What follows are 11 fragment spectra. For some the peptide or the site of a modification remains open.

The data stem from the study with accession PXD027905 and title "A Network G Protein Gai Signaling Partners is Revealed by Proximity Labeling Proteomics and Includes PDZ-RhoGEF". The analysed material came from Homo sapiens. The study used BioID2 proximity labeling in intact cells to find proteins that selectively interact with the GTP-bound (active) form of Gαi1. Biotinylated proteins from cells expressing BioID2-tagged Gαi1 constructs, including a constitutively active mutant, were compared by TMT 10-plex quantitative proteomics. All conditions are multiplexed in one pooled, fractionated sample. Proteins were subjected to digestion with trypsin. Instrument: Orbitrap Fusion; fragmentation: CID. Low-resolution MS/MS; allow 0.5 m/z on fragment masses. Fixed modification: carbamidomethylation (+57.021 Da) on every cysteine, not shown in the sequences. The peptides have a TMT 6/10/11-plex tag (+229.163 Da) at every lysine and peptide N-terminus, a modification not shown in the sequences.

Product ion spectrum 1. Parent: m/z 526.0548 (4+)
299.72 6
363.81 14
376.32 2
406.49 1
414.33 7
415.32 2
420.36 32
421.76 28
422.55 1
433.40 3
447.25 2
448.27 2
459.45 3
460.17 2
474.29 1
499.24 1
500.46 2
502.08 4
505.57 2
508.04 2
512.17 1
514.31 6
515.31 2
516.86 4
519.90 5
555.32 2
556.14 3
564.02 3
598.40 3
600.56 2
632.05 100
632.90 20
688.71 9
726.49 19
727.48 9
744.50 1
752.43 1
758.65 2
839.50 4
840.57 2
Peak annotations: 632.05 = y11++, 421.76 = y11+++, 688.71 = y12++ +L, 414.33 = b2+ +AL, 598.40 = b4+ +IA, 726.49 = b5+ +Q, 363.81 = b5++, 839.50 = b6+ +L, 420.36 = b6++, 415.32 = b2+ M+1, 727.48 = b5+ M+1, 840.57 = b6+ M+1
Best match: ALIAQLPSPAIDHEQLR (very likely)

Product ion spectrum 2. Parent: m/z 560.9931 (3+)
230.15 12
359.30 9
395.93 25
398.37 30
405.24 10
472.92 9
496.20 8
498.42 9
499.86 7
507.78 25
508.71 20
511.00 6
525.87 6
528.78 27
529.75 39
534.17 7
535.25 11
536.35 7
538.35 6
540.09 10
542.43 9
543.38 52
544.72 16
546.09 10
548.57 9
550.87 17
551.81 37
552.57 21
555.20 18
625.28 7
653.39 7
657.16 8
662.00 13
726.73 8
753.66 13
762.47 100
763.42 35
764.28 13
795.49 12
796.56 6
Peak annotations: 528.78 = y5++, 662.00 = y7++ +HE, 359.30 = b1+ +E, 496.20 = b2+ +H, 625.28 = b3+ +E, 762.47 = b4+ +H, 395.93 = y3++ or y6+++, 555.20 = p-H2O+++, 763.42 = b4+ M+1
Best match: EHEHEGKK (near certain)

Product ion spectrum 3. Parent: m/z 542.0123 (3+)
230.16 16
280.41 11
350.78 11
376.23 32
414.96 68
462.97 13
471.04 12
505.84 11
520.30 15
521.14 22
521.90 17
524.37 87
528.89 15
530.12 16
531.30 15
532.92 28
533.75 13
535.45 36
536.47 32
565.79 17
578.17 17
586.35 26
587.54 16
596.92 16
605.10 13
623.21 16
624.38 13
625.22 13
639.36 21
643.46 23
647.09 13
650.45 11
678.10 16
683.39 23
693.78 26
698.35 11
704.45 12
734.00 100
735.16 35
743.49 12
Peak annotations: 376.23 = y1+ +K, 683.39 = y3+ +FC, 350.78 = b2++ +KL, 414.96 = b3++ +Q, 625.22 = b6++ +IFC
Best match: KLQIFCK (near certain)

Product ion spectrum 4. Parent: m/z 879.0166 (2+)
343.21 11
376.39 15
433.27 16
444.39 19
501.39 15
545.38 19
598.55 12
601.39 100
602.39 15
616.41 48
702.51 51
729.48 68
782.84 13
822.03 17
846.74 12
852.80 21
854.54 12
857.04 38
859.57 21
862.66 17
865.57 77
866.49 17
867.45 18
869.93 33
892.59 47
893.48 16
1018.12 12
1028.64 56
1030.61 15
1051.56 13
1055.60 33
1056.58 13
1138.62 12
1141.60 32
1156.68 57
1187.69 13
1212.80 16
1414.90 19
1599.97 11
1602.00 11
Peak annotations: 376.39 = y1+ +K, 433.27 = y2+ +G, 1051.56 = y8+, 869.93 = p-H2O++
Best match: HLIICTRGSGGK (very likely)

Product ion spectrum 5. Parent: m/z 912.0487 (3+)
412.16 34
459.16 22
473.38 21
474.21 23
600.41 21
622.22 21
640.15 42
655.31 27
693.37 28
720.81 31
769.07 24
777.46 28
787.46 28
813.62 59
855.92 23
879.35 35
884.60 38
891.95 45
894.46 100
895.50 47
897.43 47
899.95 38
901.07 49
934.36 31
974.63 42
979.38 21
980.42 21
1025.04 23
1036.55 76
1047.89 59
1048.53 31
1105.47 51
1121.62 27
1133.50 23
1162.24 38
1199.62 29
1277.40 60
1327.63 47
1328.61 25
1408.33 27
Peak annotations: 412.16 = y3+ +DDY, 640.15 = y5+ +DL, 787.46 = y6+ +F, 934.36 = y7+ +F, 1036.55 = b7+, 1199.62 = b8+ +Y, 600.41 = b8++, 1327.63 = b9+ +Q, 901.07 = b14++, 974.63 = b15++ +F, 1047.89 = b16++ +F, 1105.47 = b17++ +D, 1162.24 = b18++ +L, 1277.40 = b20++ +DD, 622.22 = y5-H2O+, 891.95 = b14-H2O++, 1328.61 = b9+ M+1
Best match: VDFQGMEYQGGDDEFFDLDDY (very likely)

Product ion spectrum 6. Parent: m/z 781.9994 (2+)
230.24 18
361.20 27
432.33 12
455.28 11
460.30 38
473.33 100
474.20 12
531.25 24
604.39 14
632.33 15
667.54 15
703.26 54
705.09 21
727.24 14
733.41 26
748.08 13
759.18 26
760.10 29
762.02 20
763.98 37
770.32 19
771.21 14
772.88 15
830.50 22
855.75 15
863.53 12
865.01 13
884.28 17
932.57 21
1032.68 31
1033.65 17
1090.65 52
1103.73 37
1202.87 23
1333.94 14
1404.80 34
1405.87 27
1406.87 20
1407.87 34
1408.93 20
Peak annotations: 473.33 = y2+ +PK, 830.50 = y3+ +K, 1032.68 = y5+ +TT, 1103.73 = y6+ +A, 1202.87 = y7+ +V, 361.20 = b1+ +M, 460.30 = b2+ +V, 531.25 = b3+ +A, 632.33 = b4+ +T, 733.41 = b5+ +T, 1090.65 = b6+ +K, 455.28 = y2-H2O+, 432.33 = a2+, 604.39 = a4+, 772.88 = p-H2O++, 474.20 = y2+ M+1, 1033.65 = y5+ M+1
Best match: MVATTKPK (near certain)

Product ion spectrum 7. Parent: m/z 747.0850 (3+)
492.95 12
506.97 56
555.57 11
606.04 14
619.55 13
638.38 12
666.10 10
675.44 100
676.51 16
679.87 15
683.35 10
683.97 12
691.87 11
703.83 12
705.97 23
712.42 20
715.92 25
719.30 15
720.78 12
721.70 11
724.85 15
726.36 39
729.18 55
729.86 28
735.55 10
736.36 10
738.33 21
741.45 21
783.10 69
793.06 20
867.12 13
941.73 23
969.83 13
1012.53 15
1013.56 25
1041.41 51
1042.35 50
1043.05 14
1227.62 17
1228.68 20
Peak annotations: 675.44 = y4+, 1227.62 = y9+, 793.06 = y10++ +K, 941.73 = y12++ +CH, 1012.53 = b4+, 506.97 = b4++, 555.57 = b5++ +P, 619.55 = b6++ +Q, 683.35 = b7++ +Q, 783.10 = b9++ +QA, 867.12 = b11++ +PA, 738.33 = b8-H2O++, 676.51 = y4+ M+1
Best match: QCHKPQQQAPAMK (near certain)

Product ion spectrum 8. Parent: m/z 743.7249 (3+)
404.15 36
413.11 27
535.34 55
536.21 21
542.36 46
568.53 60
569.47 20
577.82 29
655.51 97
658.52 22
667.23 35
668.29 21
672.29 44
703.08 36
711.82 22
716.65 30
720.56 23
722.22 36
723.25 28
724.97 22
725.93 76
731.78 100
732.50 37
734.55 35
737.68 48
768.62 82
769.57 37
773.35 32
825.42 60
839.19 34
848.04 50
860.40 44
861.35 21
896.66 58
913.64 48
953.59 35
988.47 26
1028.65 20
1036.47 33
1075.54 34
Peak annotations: 404.15 = y3+ +TQR, 535.34 = y4+ +M, 672.29 = y5+ +H, 773.35 = y6+ +T, 860.40 = y7+ +S, 988.47 = y8+ +Q, 1075.54 = y9+ +S, 667.23 = y12++ +GNS, 703.08 = y13++ +A, 731.78 = y14++ +G, 542.36 = b3+ +AQL, 655.51 = b4+ +L, 768.62 = b5+ +I, 825.42 = b6+ +G, 896.66 = b7+ +A, 953.59 = b8+ +G, 577.82 = b10++ +NS, 848.04 = b15++, 913.64 = b16++ +M, 658.52 = y12-H2O++, 737.68 = p-H2O+++, 536.21 = y4+ M+1, 769.57 = b5+ M+1, 861.35 = y7+ M+1
Best match: AQLLIGAGNSSQSTHMTQR (near certain)

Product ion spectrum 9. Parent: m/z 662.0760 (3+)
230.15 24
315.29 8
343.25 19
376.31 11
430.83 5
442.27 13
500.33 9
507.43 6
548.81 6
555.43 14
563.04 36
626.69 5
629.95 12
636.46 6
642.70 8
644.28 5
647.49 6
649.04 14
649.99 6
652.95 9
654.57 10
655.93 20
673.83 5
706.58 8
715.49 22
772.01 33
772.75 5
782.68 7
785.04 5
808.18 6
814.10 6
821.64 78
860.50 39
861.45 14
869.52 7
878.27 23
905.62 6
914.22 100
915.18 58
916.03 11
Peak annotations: 376.31 = y1+ +K, 507.43 = y2+ +M, 706.58 = y5+ +GAA, 860.50 = y7+ +PG, 430.83 = y7++, 715.49 = y12++, 772.01 = y13++ +L, 821.64 = y14++ +V, 343.25 = b1+ +I, 442.27 = b2+ +V, 555.43 = b3+ +L, 654.57 = b4+ +V, 782.68 = b5+ +Q, 869.52 = b6+ +S, 563.04 = b8++ +VR, 636.46 = b4-H2O+, 315.29 = a1+, 861.45 = y7+ M+1
Best match: IVLVQSVRPGGAAMK (near certain)

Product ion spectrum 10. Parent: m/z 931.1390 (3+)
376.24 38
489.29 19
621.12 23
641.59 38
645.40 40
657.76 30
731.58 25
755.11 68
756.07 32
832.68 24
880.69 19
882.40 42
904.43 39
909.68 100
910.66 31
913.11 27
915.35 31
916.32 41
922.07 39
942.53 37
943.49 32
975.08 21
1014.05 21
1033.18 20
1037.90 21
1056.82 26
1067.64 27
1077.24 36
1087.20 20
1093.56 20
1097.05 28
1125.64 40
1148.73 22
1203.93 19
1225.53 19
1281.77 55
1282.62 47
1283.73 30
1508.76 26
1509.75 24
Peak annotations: 376.24 = y1+ +K, 1225.53 = y18++, 1148.73 = b8+, 1033.18 = b15++
Best match: IFGEDEVELM(+15.99)NWLNEVHDK (toss-up)

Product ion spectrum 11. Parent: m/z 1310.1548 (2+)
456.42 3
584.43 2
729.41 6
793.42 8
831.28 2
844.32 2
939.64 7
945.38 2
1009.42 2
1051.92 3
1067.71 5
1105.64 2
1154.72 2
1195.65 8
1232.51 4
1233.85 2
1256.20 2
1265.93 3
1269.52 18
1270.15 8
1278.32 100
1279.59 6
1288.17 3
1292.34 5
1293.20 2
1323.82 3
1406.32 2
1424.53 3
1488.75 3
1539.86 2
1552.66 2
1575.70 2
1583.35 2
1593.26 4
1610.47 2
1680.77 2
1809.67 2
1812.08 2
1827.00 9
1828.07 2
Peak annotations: 793.42 = y7+, 1009.42 = y9+ +TD, 1424.53 = y12+ +QTW, 1552.66 = y13+ +Q, 1680.77 = y14+ +Q, 456.42 = b2+ +LL, 584.43 = b3+ +Q, 939.64 = b6+ +NQI, 1067.71 = b7+ +Q, 1323.82 = b9+ +QQ, 1827.00 = b13+, 1279.59 = y11-NH3+, 1828.07 = b13+ M+1
Best match: LLQNQIQQQTWTDEGTPSM(+15.99)R (very likely)